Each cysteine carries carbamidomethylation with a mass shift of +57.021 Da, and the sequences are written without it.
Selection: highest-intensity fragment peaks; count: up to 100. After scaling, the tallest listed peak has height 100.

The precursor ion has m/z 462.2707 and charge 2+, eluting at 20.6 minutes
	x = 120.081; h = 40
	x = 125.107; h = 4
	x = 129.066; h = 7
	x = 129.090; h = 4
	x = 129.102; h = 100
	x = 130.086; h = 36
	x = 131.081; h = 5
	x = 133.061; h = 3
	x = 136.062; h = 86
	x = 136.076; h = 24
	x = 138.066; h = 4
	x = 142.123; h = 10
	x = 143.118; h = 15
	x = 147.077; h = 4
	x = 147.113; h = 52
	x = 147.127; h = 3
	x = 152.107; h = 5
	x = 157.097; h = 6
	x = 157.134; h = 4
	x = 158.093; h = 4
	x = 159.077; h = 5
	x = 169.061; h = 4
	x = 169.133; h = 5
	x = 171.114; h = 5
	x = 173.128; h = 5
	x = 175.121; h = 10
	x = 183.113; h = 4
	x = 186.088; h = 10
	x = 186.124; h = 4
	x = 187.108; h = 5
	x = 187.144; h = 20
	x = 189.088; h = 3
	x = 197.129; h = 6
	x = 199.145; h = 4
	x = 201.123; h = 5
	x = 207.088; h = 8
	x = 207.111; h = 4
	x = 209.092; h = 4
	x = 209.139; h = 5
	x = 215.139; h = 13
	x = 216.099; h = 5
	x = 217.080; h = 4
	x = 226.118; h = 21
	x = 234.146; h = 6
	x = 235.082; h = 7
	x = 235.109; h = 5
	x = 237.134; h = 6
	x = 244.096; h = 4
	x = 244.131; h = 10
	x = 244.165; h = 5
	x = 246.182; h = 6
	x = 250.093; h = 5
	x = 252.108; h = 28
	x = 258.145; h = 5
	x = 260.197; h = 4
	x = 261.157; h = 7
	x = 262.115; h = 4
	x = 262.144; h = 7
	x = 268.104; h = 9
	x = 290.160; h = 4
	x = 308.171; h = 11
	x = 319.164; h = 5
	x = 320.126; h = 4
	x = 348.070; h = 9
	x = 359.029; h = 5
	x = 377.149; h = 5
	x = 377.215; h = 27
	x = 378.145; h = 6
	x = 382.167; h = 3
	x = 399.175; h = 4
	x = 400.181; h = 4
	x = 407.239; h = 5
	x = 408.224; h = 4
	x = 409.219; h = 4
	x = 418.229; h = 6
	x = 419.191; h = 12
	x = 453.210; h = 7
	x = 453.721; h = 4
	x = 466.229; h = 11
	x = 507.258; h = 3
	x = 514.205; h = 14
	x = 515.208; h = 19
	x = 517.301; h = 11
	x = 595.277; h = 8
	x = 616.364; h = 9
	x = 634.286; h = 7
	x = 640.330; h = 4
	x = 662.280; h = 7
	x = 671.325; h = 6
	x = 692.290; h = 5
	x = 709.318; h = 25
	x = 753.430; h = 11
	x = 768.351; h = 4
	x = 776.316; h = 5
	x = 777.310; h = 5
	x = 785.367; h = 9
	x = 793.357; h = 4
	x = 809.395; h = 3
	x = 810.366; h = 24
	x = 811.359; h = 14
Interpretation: GIHVVVGDK (confidence 0.99)
Mods: none | Calculated mass: 922.5236 Da | Explained intensity: 30% | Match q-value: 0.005 | Measured neutral mass: 922.527 Da
Annotation: 147.11 -> y1, 262.14 -> y2, 319.16 -> y3, 418.23 -> y4, 517.30 -> y5, 616.36 -> y6, 753.43 -> y7, 377.22 -> y7^2, 171.11 -> b2, 308.17 -> b3, 407.24 -> b4, 129.10 -> y1-H2O, 130.09 -> y1-NH3, 244.13 -> y2-H2O, 290.16 -> b3-H2O, 143.12 -> a2

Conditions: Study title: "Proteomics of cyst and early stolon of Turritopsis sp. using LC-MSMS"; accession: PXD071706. Recorded for this sample: organism: Turritopsis sp; material: cyst; treatment: mechanical injury. Proteins were proteolysed with trypsin. The instrument in this experiment was LTQ Orbitrap; ions were fragmented by HCD.